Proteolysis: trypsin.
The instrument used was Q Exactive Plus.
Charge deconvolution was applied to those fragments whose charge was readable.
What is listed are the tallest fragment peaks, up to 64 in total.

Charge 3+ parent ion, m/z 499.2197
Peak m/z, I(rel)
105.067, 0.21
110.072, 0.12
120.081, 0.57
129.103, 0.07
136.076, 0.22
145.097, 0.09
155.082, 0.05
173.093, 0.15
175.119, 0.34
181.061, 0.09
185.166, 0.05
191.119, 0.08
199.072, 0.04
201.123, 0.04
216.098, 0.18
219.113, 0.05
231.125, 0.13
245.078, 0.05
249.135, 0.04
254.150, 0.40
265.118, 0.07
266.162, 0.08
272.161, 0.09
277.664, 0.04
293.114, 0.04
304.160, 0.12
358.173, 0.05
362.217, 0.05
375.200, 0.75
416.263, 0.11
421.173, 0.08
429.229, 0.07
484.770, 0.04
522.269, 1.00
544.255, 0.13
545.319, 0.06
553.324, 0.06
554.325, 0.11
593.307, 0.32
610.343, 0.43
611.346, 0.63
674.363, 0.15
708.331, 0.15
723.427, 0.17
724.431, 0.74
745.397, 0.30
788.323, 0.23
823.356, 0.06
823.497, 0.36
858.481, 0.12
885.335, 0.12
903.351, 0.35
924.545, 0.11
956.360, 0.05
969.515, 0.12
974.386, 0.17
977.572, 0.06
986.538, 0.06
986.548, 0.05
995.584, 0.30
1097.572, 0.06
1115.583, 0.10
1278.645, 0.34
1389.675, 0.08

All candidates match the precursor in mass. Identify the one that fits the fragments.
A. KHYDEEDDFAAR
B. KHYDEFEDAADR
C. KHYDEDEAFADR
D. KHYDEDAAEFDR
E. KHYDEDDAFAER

E fits best. The counts of b and y ions that match are 5 for A, 5 for B, 7 for C, 8 for D and 13 for E.

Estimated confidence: high, 99%
Interpreted peaks:
y1+ +R	175.12
y2+ +E	304.16
y3+ +A	375.20
y4+ +F	522.27
y5+ +A	593.31
y6+ +D	708.33
y7+ +D	823.36
b2+ +KH	266.16
b3+ +Y	429.23
b4+ +D	544.26
b6+ +ED	788.32
b7+ +D	903.35
b8+ +A	974.39
y3-NH3+	358.17
b2-NH3+	249.14
b7-H2O+	885.34
int. AF-CO	191.12
int. AF	219.11
int. DE	245.08
imm H	110.07
imm F	120.08
imm Y	136.08